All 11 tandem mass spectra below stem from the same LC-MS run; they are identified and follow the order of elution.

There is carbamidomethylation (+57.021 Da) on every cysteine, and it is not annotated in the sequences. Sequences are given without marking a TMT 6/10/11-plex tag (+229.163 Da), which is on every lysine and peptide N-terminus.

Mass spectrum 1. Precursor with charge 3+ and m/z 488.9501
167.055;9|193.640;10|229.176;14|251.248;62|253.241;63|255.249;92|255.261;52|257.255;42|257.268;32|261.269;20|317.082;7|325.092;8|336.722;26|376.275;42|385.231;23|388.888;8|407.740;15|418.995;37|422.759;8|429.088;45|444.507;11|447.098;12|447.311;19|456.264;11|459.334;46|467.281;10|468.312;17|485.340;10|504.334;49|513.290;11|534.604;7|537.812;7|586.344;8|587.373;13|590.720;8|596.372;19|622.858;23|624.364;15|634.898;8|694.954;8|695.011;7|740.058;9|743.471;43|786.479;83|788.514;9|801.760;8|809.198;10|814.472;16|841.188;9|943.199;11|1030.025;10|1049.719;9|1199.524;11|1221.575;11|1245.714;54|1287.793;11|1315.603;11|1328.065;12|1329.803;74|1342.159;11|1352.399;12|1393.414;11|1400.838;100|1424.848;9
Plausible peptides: {"RVQSNM[Oxidation]GAK": "probable, 90%"}
Share of listed intensity explained: 20%
Ions assigned:
376.275  y1
447.311  y2
504.334  y3
193.640  b1²⁺
485.340  b2
814.472  b5
407.740  b5²⁺
587.373  y4-CH4SO
468.312  b2-NH3
596.372  b3-NH3
786.479  a5

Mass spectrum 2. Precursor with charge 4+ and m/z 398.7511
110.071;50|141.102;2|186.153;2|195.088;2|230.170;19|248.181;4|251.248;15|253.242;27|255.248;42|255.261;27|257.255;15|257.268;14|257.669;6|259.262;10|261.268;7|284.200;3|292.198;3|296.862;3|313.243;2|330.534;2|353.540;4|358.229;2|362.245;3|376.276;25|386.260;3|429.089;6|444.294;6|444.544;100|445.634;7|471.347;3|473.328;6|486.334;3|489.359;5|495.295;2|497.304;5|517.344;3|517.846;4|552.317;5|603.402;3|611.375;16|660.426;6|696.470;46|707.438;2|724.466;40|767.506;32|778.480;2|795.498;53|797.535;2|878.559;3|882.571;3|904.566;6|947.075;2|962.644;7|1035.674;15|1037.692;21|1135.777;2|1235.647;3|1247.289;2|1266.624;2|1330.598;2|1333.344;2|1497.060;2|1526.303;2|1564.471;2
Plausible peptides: {"RGAPLAHGNIK": "confident, 99%"}
Share of listed intensity explained: 42%
Ions assigned:
376.276  y1
489.359  y2
603.402  y3
660.426  y4
257.669  b3²⁺
724.466  b5
795.498  b6
495.295  b8²⁺
330.534  b8³⁺
552.317  b9²⁺
471.347  y2-H2O
497.304  b3-NH3
707.438  b5-NH3
778.480  b6-NH3
486.334  a3
696.470  a5
767.506  a6
110.071  imm(H)
230.170  tag ion

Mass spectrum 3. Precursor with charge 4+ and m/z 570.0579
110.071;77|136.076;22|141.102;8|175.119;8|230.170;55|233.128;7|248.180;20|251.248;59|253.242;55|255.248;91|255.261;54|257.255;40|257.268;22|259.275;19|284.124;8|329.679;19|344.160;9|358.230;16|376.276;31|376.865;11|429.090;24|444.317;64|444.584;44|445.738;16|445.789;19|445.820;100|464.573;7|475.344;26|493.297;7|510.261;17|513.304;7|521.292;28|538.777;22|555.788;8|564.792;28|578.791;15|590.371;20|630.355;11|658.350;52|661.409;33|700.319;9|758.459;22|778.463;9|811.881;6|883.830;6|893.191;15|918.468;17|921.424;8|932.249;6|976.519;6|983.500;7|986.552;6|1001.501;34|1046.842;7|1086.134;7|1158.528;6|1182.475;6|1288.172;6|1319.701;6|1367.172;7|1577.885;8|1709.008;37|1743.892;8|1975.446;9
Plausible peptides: {"GAYHPYTHVYTPADVK": "confident, 99%"}
Share of listed intensity explained: 35%
Ions assigned:
376.276  y1
475.344  y2
590.371  y3
661.409  y4
758.459  y5
358.230  b2
521.292  b3
658.350  b4
329.679  b4²⁺
918.468  b6
510.261  b7²⁺
578.791  b8²⁺
1001.501  b7-H2O
493.297  a3
630.355  a4
284.124  PAD internal
110.071  imm(H)
136.076  imm(Y)
230.170  tag ion

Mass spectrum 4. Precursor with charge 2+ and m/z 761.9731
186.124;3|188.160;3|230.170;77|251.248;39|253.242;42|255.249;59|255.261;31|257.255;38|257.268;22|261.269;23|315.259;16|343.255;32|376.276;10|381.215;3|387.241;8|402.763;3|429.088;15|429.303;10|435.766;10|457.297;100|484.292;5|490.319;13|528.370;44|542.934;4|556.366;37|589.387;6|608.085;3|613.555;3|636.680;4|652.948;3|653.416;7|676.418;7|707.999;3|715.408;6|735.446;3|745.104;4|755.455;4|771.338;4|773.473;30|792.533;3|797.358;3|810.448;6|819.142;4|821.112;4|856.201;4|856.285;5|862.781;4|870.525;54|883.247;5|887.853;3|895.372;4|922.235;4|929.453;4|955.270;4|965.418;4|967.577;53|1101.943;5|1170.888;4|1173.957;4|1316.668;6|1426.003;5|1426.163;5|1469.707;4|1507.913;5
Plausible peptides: {"INVPPPSVNK": "confident, 99%"}
Share of listed intensity explained: 56%
Ions assigned:
376.276  y1
490.319  y2
589.387  y3
676.418  y4
773.473  y5
387.241  y5²⁺
870.525  y6
435.766  y6²⁺
967.577  y7
484.292  y7²⁺
343.255  b1
457.297  b2
556.366  b3
653.416  b4
755.455  y5-H2O
315.259  a1
429.303  a2
528.370  a3
381.215  PPSV internal
230.170  tag ion

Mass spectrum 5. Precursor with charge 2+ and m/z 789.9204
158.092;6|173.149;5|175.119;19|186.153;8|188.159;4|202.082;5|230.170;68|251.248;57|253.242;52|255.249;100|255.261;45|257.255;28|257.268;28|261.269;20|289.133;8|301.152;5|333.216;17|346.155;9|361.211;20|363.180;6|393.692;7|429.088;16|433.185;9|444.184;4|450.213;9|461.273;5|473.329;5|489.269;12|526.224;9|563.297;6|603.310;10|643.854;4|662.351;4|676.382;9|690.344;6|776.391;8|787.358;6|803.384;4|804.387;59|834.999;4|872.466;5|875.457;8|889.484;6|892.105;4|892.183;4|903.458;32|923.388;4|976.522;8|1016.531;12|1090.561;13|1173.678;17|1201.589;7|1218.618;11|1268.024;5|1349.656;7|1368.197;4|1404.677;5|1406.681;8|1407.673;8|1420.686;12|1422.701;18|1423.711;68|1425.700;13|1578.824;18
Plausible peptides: {"MQNSNVLISGMR": "confident, 99%"}
Share of listed intensity explained: 42%
Ions assigned:
175.119  y1
363.180  y3
450.213  y4
563.297  y5
676.382  y6
889.484  y8
976.522  y9
1090.561  y10
1218.618  y11
361.211  b1
489.269  b2
603.310  b3
690.344  b4
804.387  b5
903.458  b6
1016.531  b7
158.092  y1-NH3
289.133  y2-NH3
346.155  y3-NH3
433.185  y4-NH3
872.466  y8-NH3
1201.589  y11-NH3
787.358  b5-NH3
333.216  a1
461.273  a2
662.351  a4
776.391  a5
875.457  a6
1578.824  precursor
301.152  SNV internal
444.184  QNSN internal
230.170  tag ion

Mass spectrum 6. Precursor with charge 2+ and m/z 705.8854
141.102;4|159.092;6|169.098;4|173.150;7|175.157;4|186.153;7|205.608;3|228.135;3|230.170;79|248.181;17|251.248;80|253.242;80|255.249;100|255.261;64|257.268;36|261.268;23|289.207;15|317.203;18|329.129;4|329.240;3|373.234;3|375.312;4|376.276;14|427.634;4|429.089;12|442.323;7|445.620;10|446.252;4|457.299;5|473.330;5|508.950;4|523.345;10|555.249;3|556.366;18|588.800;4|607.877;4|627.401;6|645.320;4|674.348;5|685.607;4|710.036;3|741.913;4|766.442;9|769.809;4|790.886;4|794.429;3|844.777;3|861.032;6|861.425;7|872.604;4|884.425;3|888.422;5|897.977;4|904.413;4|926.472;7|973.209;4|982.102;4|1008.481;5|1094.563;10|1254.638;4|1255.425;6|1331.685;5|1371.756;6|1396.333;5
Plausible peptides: {"SPACGWFK": "probable, 90%"}
Share of listed intensity explained: 23%
Ions assigned:
376.276  y1
523.345  y2
766.442  y4
926.472  y5
1094.563  y7
317.203  b1
645.320  b4
888.422  b6
289.207  a1
457.299  a3
159.092  imm(W)
230.170  tag ion

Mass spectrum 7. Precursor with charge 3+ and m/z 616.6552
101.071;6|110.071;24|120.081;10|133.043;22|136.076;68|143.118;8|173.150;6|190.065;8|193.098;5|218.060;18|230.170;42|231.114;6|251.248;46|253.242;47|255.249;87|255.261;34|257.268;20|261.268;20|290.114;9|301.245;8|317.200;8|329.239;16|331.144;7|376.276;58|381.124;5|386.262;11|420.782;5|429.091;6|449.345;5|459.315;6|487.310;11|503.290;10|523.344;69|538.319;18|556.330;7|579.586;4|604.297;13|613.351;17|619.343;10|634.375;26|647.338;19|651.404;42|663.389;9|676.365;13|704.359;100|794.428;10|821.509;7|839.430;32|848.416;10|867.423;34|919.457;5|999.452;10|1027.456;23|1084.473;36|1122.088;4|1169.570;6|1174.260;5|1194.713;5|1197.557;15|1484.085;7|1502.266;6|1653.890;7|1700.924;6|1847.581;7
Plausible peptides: {"VGTCGYCGLQFK": "confident, 99%"}
Share of listed intensity explained: 60%
Ions assigned:
376.276  y1
523.344  y2
651.404  y3
821.509  y5
329.239  b1
386.262  b2
487.310  b3
647.338  b4
704.359  b5
867.423  b6
1027.456  b7
1084.473  b8
1197.557  b9
634.375  y3-NH3
301.245  a1
459.315  a3
619.343  a4
676.365  a5
839.430  a6
1169.570  a9
190.065  CG-CO internal
218.060  CG internal
331.144  CGL internal
381.124  CGY internal
101.071  imm(Q)
120.081  imm(F)
133.043  imm(C(cam))
136.076  imm(Y)
230.170  tag ion
Likely co-fragmented peptide: VCDLMAHMASKE (3+), giving b3 604.297, y4 663.389, y5 794.428, b5 848.416, b6 919.457

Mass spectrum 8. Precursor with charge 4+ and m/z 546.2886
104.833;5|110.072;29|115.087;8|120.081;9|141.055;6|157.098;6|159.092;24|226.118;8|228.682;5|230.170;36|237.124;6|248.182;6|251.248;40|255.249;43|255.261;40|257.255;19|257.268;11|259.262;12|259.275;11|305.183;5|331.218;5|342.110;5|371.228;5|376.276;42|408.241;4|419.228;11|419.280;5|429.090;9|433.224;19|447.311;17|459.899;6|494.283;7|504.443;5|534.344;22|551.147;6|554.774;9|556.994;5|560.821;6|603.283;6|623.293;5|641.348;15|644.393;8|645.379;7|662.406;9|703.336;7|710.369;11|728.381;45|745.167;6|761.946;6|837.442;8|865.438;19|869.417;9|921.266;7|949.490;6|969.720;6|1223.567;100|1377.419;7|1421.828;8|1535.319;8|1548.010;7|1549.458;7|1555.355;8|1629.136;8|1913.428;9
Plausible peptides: {"TYFSHWGDLSPQSAK": "confident, 99%"}
Share of listed intensity explained: 55%
Ions assigned:
376.276  y1
447.311  y2
534.344  y3
662.406  y4
331.218  b1
494.283  b2
641.348  b3
728.381  b4
865.438  b5
433.224  b5²⁺
554.774  b7²⁺
1223.567  b8
644.393  y4-H2O
645.379  y4-NH3
371.228  y5-H2O²⁺
710.369  b4-H2O
603.283  b8-H2O²⁺
703.336  b10-H2O²⁺
837.442  a5
226.118  PQ internal
110.072  imm(H)
120.081  imm(F)
159.092  imm(W)
230.170  tag ion

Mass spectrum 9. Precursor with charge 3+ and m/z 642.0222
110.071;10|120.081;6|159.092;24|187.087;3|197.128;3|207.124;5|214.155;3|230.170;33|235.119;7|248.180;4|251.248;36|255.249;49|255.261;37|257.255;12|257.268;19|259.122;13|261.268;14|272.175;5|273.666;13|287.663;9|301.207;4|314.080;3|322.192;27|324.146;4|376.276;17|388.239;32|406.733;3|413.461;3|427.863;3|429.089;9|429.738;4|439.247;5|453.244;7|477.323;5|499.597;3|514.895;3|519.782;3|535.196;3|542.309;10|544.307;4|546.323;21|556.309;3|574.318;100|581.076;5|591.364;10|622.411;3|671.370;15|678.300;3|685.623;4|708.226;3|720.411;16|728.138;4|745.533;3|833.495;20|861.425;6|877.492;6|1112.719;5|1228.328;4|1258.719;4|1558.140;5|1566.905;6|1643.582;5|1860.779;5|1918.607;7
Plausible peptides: {"ASWPPHWLENTK": "confident, 99%"}
Share of listed intensity explained: 44%
Ions assigned:
376.276  y1
477.323  y2
591.364  y3
720.411  y4
833.495  y5
301.207  b1
388.239  b2
574.318  b3
671.370  b4
453.244  b6²⁺
556.309  b3-H2O
546.323  a3
110.071  imm(H)
159.092  imm(W)
230.170  tag ion

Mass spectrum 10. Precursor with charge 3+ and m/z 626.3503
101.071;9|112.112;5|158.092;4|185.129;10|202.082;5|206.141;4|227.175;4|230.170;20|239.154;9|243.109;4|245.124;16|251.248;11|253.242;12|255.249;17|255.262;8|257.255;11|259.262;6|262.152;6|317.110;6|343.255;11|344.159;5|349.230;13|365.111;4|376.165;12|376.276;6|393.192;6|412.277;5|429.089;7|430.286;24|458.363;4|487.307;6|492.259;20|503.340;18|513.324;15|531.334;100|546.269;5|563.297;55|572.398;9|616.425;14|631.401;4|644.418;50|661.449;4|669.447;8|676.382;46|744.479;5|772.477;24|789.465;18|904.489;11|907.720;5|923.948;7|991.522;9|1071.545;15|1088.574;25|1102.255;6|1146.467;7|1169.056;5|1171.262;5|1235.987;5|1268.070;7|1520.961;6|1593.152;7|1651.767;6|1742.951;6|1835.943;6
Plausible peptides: {"LSTIQNSDIIAVMSR": "confident, 99%"}
Share of listed intensity explained: 71%
Ions assigned:
262.152  y2
393.192  y3
492.259  y4
563.297  y5
676.382  y6
789.465  y7
904.489  y8
991.522  y9
343.255  b1
430.286  b2
531.334  b3
644.418  b4
772.477  b5
1088.574  b8
158.092  y1-NH3
245.124  y2-NH3
376.165  y3-NH3
546.269  y5-NH3
412.277  b2-H2O
513.324  b3-H2O
1071.545  b8-NH3
503.340  a3
616.425  a4
744.479  a5
185.129  IA internal
202.082  NS internal
227.175  II internal
243.109  QN internal
317.110  NSD internal
101.071  imm(Q)
230.170  tag ion

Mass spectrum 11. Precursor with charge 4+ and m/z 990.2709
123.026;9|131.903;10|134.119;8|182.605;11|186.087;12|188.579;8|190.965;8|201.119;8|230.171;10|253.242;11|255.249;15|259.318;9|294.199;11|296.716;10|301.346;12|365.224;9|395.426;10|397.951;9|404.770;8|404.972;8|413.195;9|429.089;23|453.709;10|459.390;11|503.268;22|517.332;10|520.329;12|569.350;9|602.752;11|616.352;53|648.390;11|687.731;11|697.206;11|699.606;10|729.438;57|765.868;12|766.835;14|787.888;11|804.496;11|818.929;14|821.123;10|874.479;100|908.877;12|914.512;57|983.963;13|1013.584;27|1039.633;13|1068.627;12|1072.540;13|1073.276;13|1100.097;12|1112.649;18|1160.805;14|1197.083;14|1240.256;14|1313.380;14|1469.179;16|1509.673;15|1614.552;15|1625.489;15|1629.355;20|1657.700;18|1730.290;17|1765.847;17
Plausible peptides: {"DASLLGQVVLGSSSGPGQGLLVNSWM[Oxidation]GDIPEQSGK": "probable, 85%", "anything else": "unlikely, 15%"}
Share of listed intensity explained: 36%
Ions assigned:
520.329  y3
648.390  y4
874.479  y6
503.268  b3
616.352  b4
729.438  b5
914.512  b7
1013.584  b8
1112.649  b9
230.171  tag ion

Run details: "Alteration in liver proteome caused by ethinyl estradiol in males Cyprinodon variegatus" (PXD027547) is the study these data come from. The specimen is from Cyprinodon variegatus. Recorded for this sample: run type: fraction series; material: liver; sex: male; TMT mix: 5 ethinyl estradiol 100 ng/L pools and 5 solvent control (DMSO) pools; time: 7 days exposure. The peptides come from proteins digested with trypsin. The peptides were measured on LTQ Orbitrap Elite.